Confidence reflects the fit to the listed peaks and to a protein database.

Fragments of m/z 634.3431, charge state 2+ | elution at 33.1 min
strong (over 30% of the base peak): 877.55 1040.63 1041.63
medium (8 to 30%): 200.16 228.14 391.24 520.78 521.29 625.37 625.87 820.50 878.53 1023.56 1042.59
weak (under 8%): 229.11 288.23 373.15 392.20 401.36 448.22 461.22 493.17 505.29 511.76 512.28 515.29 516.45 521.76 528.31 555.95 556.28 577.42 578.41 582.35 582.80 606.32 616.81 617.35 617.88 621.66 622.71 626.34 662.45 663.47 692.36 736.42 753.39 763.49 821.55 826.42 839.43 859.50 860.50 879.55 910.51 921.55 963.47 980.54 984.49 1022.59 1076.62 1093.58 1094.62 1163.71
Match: NIYGGTFNLLR, 99%
Modified residues: none
Theoretical neutral mass: 1266.6721 Da
Precursor mass error: -0.3 ppm
Matched intensity: 80%
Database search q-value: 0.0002
From protein: O-acetylhomoserine/O-acetylserine sulfhydrylase (Blon_1696, B7GSU2)
Location: 113-123
Organism: Bifidobacterium longum
Stretches of unproven order: none
Assigned peaks: a2 (200.16); b2 (228.14); y2 (288.23); b3 (391.24); b3 13C (392.20); y3 (401.36); b4 (448.22); b5 (505.29); y9-H2O(2+) (511.76); y4 (515.29); y4 13C (516.45); y9(2+) (520.78); y10(2+) (577.42); b6 (606.32); parent-H2O(2+) (625.37); y5 (662.45); y5 13C (663.47); b7 (753.39); y6 (763.49); y7 (820.50); y7 13C (821.55); a8 (839.43); y8 (877.55); y8 13C (878.53); b9 (980.54); y9-H2O (1022.59); y9-NH3 (1023.56); y9 (1040.63); y9 13C (1041.63); b10 (1093.58); b10 13C (1094.62)

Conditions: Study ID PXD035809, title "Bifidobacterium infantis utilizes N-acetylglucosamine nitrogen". Organisms in this study: Bifidobacterium longum subsp. infantis and Bifidobacterium longum subsp. infantis ATCC 15697 = JCM 1222 = DSM 20088. Conditions of this sample: strain: ATCC 15697 (UMA 272); material: cells; medium: modified MRS with L-cysteine 0.03% only; time: mid-exponential phase. Proteins were subjected to digestion with trypsin. Note that the instrument was Orbitrap Fusion. Expect fragment mass errors of up to 0.5 m/z.